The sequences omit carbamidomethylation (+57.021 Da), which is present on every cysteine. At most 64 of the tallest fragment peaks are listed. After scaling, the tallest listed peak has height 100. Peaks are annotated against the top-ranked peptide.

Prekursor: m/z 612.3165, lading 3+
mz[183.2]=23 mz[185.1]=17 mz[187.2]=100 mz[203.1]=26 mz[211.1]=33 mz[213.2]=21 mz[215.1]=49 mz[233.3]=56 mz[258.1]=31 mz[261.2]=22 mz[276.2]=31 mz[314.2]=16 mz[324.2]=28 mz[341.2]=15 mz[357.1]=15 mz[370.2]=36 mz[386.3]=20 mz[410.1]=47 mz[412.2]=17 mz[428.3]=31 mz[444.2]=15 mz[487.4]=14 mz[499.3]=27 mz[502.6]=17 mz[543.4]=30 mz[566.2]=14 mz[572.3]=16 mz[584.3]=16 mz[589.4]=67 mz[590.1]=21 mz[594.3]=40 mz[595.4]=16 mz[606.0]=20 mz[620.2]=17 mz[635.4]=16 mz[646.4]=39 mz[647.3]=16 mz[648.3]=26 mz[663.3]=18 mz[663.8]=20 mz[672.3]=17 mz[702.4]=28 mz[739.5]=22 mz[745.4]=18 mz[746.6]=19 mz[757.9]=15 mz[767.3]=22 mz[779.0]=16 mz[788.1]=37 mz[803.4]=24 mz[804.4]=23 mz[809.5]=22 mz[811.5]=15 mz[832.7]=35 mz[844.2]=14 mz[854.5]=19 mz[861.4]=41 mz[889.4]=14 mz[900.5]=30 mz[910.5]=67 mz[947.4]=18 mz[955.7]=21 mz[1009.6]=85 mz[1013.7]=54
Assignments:
648.3: b6
757.9: b14-H2O 2+
566.2: b10 2+
487.4: y6
Candidates, best first: {"AVGFCLALLWGCALAAAA": "low, 40%"}
Observed mass: 1833.928 Da

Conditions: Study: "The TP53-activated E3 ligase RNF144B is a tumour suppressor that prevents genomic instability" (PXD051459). The biological material was derived from Mus musculus. Conditions of this sample: material: oncogene-expressing (E1A, HRas G12V) mouse embryonic fibroblasts; genotype: control shRNA (Renilla); medium: DMEM with 10% FBS. The proteins had been digested by trypsin. Instrument: Orbitrap Eclipse; fragmentation: HCD. Low-resolution MS/MS; allow 0.5 m/z on fragment masses.